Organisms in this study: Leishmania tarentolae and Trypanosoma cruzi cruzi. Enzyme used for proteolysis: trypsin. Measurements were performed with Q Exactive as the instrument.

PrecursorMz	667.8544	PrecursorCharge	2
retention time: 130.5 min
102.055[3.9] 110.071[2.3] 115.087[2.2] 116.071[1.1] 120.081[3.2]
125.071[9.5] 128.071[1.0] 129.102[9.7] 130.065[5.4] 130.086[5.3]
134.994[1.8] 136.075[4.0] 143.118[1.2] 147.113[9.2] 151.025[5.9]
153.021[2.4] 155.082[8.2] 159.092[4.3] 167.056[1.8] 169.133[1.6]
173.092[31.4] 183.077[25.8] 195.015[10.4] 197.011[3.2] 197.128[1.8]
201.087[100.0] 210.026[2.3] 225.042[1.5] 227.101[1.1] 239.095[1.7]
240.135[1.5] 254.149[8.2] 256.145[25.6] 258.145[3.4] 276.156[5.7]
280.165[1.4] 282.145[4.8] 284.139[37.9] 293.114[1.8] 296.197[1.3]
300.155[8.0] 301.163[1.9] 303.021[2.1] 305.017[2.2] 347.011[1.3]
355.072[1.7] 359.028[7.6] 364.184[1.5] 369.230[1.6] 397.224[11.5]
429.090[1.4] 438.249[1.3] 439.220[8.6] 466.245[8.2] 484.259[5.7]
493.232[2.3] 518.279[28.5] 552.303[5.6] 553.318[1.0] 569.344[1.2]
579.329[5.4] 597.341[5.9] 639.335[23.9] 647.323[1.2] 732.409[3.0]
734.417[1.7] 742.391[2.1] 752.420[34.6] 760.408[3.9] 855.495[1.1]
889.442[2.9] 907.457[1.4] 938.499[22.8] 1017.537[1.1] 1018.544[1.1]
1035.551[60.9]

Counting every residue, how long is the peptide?
11 residues long.

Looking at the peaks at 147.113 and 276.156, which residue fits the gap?
They sit 129.043 apart, and that matches glutamate (E) (residue mass 129.043).

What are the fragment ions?
102.055 [a1+] | 129.102 [y1-H2O+] | 130.086 [y1-NH3+] | 136.075 [imm Y] | 147.113 [y1+] | 159.092 [imm W] | 169.133 [int VP-CO] | 173.092 [a2+] | 183.077 [b2-H2O+] | 197.128 [int VP] | 201.087 [b2+] | 256.145 [int PW-CO] | 258.145 [y2-H2O+] | 276.156 [y2+] | 282.145 [b3-H2O+] | 284.139 [int PW] | 293.114 [int YE] | 300.155 [b3+] | 364.184 [int SLY] | 397.224 [int PWI] | 439.220 [y3+] | 484.259 [int PWIS] | 493.232 [int SLYE] | 518.279 [y8++] | 552.303 [y4+] | 597.341 [int PWISL] | 639.335 [y5+] | 752.420 [y6+] | 760.408 [int PWISLY] | 938.499 [y7+] | 1017.537 [y8-H2O+] | 1018.544 [y8-H2O+ isotope] | 1035.551 [y8+]

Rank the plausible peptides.
EAVPWISLYEK
Estimated probability: 0.99
Could also be: nothing close

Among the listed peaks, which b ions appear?
b2 and b3.

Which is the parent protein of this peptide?
Uncharacterized protein (LtaPh_3032500, A0A640KPI4, Leishmania tarentolae), residues 499 to 509.

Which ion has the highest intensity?
The signal at m/z 201.087 corresponds to b2+, namely the first 2 residues (EA), charge 1+.